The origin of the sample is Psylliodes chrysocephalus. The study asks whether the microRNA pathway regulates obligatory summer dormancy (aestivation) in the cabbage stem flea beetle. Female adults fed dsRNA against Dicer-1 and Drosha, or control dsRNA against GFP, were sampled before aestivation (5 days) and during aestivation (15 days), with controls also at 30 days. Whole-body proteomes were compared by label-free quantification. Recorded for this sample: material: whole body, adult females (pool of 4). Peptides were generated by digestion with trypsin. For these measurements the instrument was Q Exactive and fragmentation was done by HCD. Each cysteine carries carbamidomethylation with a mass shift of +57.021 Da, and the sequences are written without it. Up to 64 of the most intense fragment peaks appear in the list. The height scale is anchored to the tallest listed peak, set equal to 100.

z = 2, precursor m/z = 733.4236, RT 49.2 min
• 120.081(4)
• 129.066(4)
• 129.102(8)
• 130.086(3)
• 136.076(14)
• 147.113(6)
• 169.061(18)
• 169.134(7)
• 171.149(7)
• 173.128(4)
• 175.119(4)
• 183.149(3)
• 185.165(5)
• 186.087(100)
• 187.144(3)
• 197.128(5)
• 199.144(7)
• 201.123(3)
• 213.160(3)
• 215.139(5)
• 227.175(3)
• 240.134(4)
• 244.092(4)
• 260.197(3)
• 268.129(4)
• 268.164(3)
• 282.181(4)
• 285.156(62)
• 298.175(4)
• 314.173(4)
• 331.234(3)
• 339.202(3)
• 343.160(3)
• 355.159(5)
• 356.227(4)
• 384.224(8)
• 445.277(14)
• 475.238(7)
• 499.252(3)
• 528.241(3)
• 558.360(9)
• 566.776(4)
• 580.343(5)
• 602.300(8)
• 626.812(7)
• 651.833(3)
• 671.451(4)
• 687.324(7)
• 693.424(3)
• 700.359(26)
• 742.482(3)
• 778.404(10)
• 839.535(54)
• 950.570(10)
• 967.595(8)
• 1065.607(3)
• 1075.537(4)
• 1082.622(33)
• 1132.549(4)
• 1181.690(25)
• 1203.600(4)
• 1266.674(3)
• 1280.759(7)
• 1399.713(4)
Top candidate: GQVVDQPALINALK (high)
Formula: C65H112N18O20 | Monoisotopic mass: 1464.8300 Da | Precursor error: +1.8 ppm | Intensity explained: 70% | Protein match: Glyoxylate reductase/hydroxypyruvate reductase (PSYICH_LOCUS36, A0A9P0CG54) | Species: Psylliodes chrysocephalus | Precursor neutral mass: 1464.833 Da | Residues whose order the peaks leave open: G1-Q2
Peak assignments:
• 120.081(4) [unassigned]
• 129.066(4) [unassigned]
• 129.102(8) [y(1)-H2O]
• 130.086(3) [y(1)-NH3]
• 136.076(14) [unassigned]
• 147.113(6) [y(1)]
• 169.061(18) [b(2)-NH3]
• 169.134(7) [unassigned]
• 171.149(7) [int(VV-CO)]
• 173.128(4) [unassigned]
• 175.119(4) [unassigned]
• 183.149(3) [unassigned]
• 185.165(5) [unassigned]
• 186.087(100) [b(2)]
• 187.144(3) [unassigned]
• 197.128(5) [unassigned]
• 199.144(7) [int(VV)]
• 201.123(3) [unassigned]
• 213.160(3) [unassigned]
• 215.139(5) [unassigned]
• 227.175(3) [int(LI)]
• 240.134(4) [unassigned]
• 244.092(4) [int(DQ)]
• 260.197(3) [y(2)]
• 268.129(4) [b(3)-NH3]
• 268.164(3) [unassigned]
• 282.181(4) [int(PAL)]
• 285.156(62) [b(3)]
• 298.175(4) [unassigned]
• 314.173(4) [int(VVD)]
• 331.234(3) [y(3)]
• 339.202(3) [unassigned]
• 343.160(3) [int(VDQ)]
• 355.159(5) [unassigned]
• 356.227(4) [a(4)]
• 384.224(8) [b(4)]
• 445.277(14) [y(4)]
• 475.238(7) [unassigned]
• 499.252(3) [b(5)]
• 528.241(3) [unassigned]
• 558.360(9) [y(5)]
• 566.776(4) [unassigned]
• 580.343(5) [int(PALINA)]
• 602.300(8) [unassigned]
• 626.812(7) [unassigned]
• 651.833(3) [unassigned]
• 671.451(4) [y(6)]
• 687.324(7) [unassigned]
• 693.424(3) [unassigned]
• 700.359(26) [unassigned]
• 742.482(3) [y(7)]
• 778.404(10) [unassigned]
• 839.535(54) [y(8)]
• 950.570(10) [y(9)-NH3]
• 967.595(8) [y(9)]
• 1065.607(3) [unassigned]
• 1075.537(4) [unassigned]
• 1082.622(33) [y(10)]
• 1132.549(4) [unassigned]
• 1181.690(25) [y(11)]
• 1203.600(4) [unassigned]
• 1266.674(3) [unassigned]
• 1280.759(7) [y(12)]
• 1399.713(4) [unassigned]